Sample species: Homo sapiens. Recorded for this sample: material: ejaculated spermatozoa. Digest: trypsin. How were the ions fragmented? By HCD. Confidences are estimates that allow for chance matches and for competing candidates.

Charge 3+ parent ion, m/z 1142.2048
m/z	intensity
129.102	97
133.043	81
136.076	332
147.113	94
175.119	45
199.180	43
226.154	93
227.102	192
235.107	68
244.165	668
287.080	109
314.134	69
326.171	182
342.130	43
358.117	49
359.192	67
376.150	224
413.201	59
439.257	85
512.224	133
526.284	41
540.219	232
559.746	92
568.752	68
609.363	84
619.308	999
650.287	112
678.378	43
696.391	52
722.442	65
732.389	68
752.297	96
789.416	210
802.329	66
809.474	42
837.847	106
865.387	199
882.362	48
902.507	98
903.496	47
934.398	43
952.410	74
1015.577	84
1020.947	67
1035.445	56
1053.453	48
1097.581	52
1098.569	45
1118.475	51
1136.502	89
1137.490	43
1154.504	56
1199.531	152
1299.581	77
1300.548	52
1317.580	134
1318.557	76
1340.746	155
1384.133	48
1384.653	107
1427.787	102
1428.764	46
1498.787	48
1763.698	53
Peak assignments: 147.113 [y1]; 244.165 [y2]; 359.192 [y3]; 619.308 [y5]; 732.389 [y6]; 789.416 [y7]; 902.507 [y8]; 1015.577 [y9]; 1340.746 [y12]; 1427.787 [y13]; 1498.787 [y14]; 540.219 [b5]; 752.297 [b7]; 865.387 [b8]; 952.410 [b9]; 1053.453 [b10]; 1154.504 [b11]; 1317.580 [b12]; 1763.698 [b17]; 882.362 [b17++]; 129.102 [y1-H2O]; 226.154 [y2-H2O]; 934.398 [b9-H2O]; 1035.445 [b10-H2O]; 1136.502 [b11-H2O]; 1137.490 [b11-NH3]; 568.752 [b11-H2O++]; 1299.581 [b12-H2O]; 1300.548 [b12-NH3]; 650.287 [b12-H2O++]; 802.329 [b15-H2O++]; 837.847 [b16-H2O++]; 512.224 [a5]; 227.102 [int. PE]; 235.107 [int. AY]; 314.134 [int. SPE]; 326.171 [int. PDL]; 376.150 [int. YPD]; 413.201 [int. PDLS]; 439.257 [int. PEVL]; 609.363 [int. PEVLLG]; 133.043 [C(cam) immonium]; 136.076 [Y immonium]
Possible peptides:
  [Gln->pyro-Glu]-QAHGYPDLSTTYC[Carbamidomethyl]GSAAYASPEVLLGIPYDPK 0.99
Modified residues: cyclisation to pyroglutamate on the N-terminus and carbamidomethylation on C13
Explained intensity: 82%
Bond coverage: 19 of 31
Protein match: Testis-specific serine/threonine-protein kinase 6 (TSSK6, Q9BXA6)
Protein positions: 160-191
Species: Homo sapiens
Neutral mass: 3423.593 Da
Residues the ladder does not order: Q1-Y5, P6-D7, C13-A17, P21-V23, P28-Y29